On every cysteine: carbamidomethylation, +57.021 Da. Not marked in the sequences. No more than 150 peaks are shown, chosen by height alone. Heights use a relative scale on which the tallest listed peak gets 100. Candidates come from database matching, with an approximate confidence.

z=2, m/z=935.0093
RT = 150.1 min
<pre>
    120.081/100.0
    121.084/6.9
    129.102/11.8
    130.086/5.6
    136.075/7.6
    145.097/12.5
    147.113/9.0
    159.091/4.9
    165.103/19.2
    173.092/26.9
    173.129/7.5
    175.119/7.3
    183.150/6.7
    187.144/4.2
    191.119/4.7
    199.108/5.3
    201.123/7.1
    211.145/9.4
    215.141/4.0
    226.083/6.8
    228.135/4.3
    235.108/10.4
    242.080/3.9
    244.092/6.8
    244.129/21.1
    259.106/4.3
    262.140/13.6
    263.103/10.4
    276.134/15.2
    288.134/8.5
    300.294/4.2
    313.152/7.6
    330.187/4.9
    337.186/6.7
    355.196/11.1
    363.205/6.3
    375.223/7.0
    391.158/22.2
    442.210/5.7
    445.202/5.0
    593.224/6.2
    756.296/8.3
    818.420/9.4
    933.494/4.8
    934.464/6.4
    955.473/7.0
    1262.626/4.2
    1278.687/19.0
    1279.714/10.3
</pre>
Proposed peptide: TAAFSLPLLHNLDESLK (very likely, 90%)
Modifications: none; Precursor error: -0.2 ppm; Intensity explained: 53%; Cleavages seen: 6 of 16; Source protein: ATP-dependent RNA helicase DeaD (deaD, B4F2C5); Protein positions: 63-79; Species: Proteus mirabilis; Neutral mass: 1868.004 Da
Ion assignments:
immonium F 120.081
immonium F isotope 121.084
y1-H2O 129.102
y1-NH3 130.086
a2 145.097
y1 147.113
b2 173.092
int SL-CO 173.129
int LP-CO 183.150
int SL 201.123
int LP 211.145
int NL 228.135
int FS 235.108
b3 244.129
y7 818.420
y8 955.473
y11 1278.687

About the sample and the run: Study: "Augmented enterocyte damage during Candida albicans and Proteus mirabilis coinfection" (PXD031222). The study covers Candida albicans and Proteus mirabilis HI4320. Sample details: strain: HI4320; medium: KBM cell culture medium; treatment: none (unconditioned medium); time: 5 h. The protease here was trypsin. The data come from Q Exactive HF.